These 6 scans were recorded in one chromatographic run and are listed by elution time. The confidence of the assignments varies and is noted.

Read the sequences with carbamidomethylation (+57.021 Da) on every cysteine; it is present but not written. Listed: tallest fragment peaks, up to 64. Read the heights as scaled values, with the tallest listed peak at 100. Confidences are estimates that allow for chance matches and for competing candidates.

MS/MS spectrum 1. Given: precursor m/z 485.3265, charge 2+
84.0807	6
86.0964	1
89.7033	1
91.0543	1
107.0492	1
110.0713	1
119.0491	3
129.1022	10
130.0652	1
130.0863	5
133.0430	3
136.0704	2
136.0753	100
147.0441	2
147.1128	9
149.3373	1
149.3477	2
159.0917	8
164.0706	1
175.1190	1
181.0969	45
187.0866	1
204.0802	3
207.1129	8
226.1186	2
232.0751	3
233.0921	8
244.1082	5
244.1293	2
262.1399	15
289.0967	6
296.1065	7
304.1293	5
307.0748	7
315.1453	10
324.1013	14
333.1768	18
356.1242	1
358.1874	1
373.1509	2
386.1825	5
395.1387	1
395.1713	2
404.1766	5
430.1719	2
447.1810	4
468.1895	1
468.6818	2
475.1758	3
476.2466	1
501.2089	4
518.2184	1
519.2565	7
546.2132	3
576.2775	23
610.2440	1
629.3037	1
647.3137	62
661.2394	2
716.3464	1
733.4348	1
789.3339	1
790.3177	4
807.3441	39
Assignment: not identified

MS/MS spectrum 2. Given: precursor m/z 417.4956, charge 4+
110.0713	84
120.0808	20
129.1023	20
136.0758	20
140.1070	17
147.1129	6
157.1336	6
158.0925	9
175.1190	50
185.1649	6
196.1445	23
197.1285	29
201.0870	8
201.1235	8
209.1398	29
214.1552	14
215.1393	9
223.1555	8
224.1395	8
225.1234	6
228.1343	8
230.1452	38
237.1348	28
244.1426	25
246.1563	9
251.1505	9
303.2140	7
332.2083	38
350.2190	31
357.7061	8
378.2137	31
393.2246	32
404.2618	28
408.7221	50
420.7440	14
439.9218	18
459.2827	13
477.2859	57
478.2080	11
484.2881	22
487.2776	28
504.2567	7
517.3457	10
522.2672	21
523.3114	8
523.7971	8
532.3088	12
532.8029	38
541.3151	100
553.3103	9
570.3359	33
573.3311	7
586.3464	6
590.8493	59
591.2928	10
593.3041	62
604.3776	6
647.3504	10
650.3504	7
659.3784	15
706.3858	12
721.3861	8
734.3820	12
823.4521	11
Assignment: HVLHVQLNRPNK[Propionyl]R
Match confidence: very likely
Molecular formula: C73H123N27O18; Mass error: -0.4 ppm; From protein: Delta(3,5)-Delta(2,4)-dienoyl-CoA isomerase, mitochondrial (ECH1, Q13011)
Fragment matches:
imm. H	110.07
y1-NH3	158.09
y1	175.12
a2	209.14
int. LH-CO	223.16
int. VQ	228.13
b2	237.13
b4^2+	244.14
int. LH	251.15
b3-H2O	332.21
b3	350.22
b6^2+	357.71
y6^2+	420.74
y10^3+	439.92
a4	459.28
y7^2+	477.29
b4	487.28
y8-NH3^2+	532.80
y8^2+	541.32
y4-NH3	553.31
y4	570.34
b5	586.35
y9^2+	590.85
y10^2+	659.38
y6-NH3	823.45

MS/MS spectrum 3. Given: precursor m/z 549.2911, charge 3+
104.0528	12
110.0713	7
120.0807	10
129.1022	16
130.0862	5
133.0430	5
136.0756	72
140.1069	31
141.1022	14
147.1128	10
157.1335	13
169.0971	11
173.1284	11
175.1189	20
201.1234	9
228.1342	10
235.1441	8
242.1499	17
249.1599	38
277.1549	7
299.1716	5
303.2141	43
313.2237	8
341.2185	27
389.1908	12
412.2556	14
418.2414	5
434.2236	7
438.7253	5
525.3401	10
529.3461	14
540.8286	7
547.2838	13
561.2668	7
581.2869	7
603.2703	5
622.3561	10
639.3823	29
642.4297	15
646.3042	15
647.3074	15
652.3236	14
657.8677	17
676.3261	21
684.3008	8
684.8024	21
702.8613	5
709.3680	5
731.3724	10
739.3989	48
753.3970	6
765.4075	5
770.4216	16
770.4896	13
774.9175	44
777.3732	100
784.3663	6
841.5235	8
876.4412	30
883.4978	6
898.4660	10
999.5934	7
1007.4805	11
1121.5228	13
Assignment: [Propionyl]-KGVAINMVTEEDKR
Match confidence: likely
Alternative assignments: K[Propionyl]GVAINMVTEEDKR (long shot)
Too few site-determining ions to place the modification firmly.
From protein: Eukaryotic initiation factor 4A-I (EIF4A1, P60842)
Fragment matches, assuming the first:
imm. M	104.05
a1	157.13
int. VT-CO	173.13
y1	175.12
int. VT	201.12
int. IN	228.13
b2	242.15
int. AIN	299.17
y2	303.21
a3	313.22
b3	341.22
y6^2+	389.19
b4	412.26
y3	418.24
y7^2+	438.73
b5	525.34
y4	547.28
y9^2+	561.27
b6-NH3	622.36
b6	639.38
y5	676.33
y12^2+	702.86
y13^2+	731.37
b7-NH3	753.40
b7	770.42
y6	777.37
y7	876.44
y8	1007.48
y9	1121.52

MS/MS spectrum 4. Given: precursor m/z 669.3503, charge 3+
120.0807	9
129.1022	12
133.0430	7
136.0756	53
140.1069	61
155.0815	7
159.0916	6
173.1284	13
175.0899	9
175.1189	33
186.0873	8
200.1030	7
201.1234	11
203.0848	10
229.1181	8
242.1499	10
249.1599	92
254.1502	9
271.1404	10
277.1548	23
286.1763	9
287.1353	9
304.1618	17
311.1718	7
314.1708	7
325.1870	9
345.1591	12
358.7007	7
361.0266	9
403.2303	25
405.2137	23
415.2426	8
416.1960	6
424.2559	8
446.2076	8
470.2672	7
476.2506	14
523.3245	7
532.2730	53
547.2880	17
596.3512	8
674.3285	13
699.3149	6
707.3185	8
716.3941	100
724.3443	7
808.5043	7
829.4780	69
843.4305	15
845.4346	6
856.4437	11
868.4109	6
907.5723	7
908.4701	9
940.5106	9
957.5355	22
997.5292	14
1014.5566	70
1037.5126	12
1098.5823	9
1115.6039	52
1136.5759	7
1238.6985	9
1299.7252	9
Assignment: YIQAACK[Propionyl]TGQIK[Propionyl]EVER
Match confidence: very likely
Molecular formula: C87H144N24O28S; Mass error: -0.6 ppm
Fragment matches:
imm. C(cam)	133.04
imm. Y	136.08
y1	175.12
int. GQ	186.09
int. QA	200.10
int. EV-CO	201.12
int. EV	229.12
int. IQ	242.15
a2	249.16
int. QAA	271.14
b2	277.15
int. K[Propionyl]T	286.18
y2-NH3	287.14
y2	304.16
int. K[Propionyl]E	314.17
int. CK[Propionyl]	345.16
y5^2+	358.70
y3	403.23
b3	405.21
y6^2+	415.24
int. ACK[Propionyl]	416.20
int. CK[Propionyl]T	446.21
y7-H2O^2+	470.27
b4	476.25
y4	532.27
b5	547.29
b6	707.32
y5	716.39
y6	829.48
b14-NH3^2+	843.43
y14-H2O^2+	856.44
y7-NH3	940.51
y7	957.54
y8-NH3	997.53
y8	1014.56
y9-NH3	1098.58
y9	1115.60
y10	1299.73

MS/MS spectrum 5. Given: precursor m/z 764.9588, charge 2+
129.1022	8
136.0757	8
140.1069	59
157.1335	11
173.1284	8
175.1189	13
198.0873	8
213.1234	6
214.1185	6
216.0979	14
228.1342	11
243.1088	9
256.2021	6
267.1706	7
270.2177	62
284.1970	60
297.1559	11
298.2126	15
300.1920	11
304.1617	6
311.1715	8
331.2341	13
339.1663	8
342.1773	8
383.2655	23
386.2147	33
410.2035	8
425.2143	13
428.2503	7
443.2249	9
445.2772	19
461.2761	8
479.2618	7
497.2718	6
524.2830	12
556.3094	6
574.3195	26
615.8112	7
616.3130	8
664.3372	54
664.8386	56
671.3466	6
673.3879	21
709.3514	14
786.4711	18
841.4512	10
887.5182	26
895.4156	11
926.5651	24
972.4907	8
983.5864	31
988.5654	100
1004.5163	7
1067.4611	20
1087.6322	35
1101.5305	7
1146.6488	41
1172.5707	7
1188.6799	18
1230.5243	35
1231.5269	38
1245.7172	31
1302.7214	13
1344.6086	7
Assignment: VK[Propionyl]VYGPGVAKTGLK[Propionyl]
Match confidence: long shot
Alternative assignments: VK[Propionyl]VYGPGVAK[Propionyl]TGLK (long shot)
Too few site-determining ions to place the modification firmly.
Fragment matches, assuming the first:
imm. Y	136.08
a2	256.20
b2-NH3	267.17
b2	284.20
y2-H2O	298.21
b3	383.27
y9	926.57
y10	983.59
y11	1146.65
y12	1245.72

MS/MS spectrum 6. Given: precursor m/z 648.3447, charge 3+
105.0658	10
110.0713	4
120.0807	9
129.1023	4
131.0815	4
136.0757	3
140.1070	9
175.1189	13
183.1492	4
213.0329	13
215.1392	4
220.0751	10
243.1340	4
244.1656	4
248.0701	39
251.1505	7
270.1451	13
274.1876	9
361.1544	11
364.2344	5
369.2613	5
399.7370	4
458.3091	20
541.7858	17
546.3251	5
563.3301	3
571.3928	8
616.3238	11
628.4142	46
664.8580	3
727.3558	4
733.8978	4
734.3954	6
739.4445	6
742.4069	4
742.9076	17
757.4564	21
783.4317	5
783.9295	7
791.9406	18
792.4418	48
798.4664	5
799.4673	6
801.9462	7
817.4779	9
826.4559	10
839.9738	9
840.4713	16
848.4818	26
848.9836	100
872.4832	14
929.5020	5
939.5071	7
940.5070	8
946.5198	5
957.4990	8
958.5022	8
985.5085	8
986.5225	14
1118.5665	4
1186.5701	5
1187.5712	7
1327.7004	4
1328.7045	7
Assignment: SCLVRPLMNDEGLK[Propionyl]VR
Match confidence: very likely
Molecular formula: C82H143N25O25S2; Mass error: -0.3 ppm; From protein: Aldehyde dehydrogenase, dimeric NADP-preferring (ALDH3A1, P30838)
Fragment matches:
y1	175.12
a2	220.08
b2	248.07
y2	274.19
b3	361.15
int. LVR	369.26
y3	458.31
y4	571.39
b5	616.32
y5	628.41
y12-NH3^2+	733.90
y12-NH3^2+ 13C	734.40
y6-H2O	739.44
y12^2+	742.41
y6	757.46
y13-NH3^2+	783.43
y13-NH3^2+ 13C	783.93
y13^2+	791.94
a7	798.47
b7	826.46
y14-NH3^2+	839.97
y14-NH3^2+ 13C	840.47
y14^2+	848.48
y7	872.48
a8	929.50
b8	957.50
b8 13C	958.50
y8	986.52
b10	1186.57
b10 13C	1187.57
y11	1327.70

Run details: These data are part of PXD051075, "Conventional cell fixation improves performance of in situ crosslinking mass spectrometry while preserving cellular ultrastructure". Species listed for the study: Escherichia coli and Homo sapiens. Sample details: strain: A549; material: cells; treatment: no fixation; dose: 1 mM labeling reagent; time: 30 min labeling; medium: Ham's F-12K with 10% FBS. Protein digestion was performed with trypsin. How were the spectra acquired? On Orbitrap Eclipse, using HCD.